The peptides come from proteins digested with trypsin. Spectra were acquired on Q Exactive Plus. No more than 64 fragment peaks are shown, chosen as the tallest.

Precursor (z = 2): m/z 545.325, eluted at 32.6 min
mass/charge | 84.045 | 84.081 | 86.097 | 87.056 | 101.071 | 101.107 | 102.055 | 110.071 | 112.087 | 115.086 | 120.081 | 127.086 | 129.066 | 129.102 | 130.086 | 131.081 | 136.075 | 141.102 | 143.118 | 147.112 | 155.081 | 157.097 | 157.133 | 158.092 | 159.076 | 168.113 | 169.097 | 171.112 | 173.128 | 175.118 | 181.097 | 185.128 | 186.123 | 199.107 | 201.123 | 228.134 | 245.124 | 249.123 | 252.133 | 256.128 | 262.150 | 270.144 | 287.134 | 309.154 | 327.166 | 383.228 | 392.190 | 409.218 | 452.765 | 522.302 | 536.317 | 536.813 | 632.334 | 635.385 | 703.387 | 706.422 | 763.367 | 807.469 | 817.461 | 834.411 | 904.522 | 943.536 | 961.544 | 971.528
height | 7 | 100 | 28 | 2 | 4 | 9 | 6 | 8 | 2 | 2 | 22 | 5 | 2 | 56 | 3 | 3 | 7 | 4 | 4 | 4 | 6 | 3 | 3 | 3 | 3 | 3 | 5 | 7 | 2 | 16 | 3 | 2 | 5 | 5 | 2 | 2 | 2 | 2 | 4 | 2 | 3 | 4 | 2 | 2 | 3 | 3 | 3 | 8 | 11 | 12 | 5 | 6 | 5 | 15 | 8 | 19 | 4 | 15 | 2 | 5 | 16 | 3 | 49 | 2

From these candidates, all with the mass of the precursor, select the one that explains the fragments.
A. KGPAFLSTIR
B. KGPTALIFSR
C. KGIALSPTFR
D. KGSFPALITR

B, sequence KGPTALIFSR. Totals of matched b and y ions: 6 for A, 12 for B, 5 for C and 5 for D.

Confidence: 0.99
Interpreted peaks: 175.118 [y1 +R], 262.150 [y2 +S], 409.218 [y3 +F], 522.302 [y4 +I], 635.385 [y5 +L], 706.422 [y6 +A], 807.469 [y7 +T], 904.522 [y8 +P], 452.765 [y8^2], 961.544 [y9 +G], 186.123 [b2 +KG], 228.134 [b5^2 +PTA], 158.092 [y1-NH3], 245.124 [y2-NH3], 392.190 [y3-NH3], 943.536 [y9-H2O], 168.113 [b2-H2O], 169.097 [b2-NH3], 101.107 [a1], 536.317 [precursor-H2O^2], 536.813 [precursor-NH3^2], 127.086 [internal GP-CO], 155.081 [internal GP], 157.133 [internal AL-CO], 171.112 [internal PT-CO], 181.097 [internal PT-H2O], 185.128 [internal AL], 199.107 [internal PT], 252.133 [internal PTA-H2O], 256.128 [internal GPT], 270.144 [internal PTA], 327.166 [internal GPTA], 383.228 [internal PTAL], 84.081 [Imm-K-NH3], 86.097 [Imm-L/I], 112.087 [Imm-R-NH3], 120.081 [Imm-F]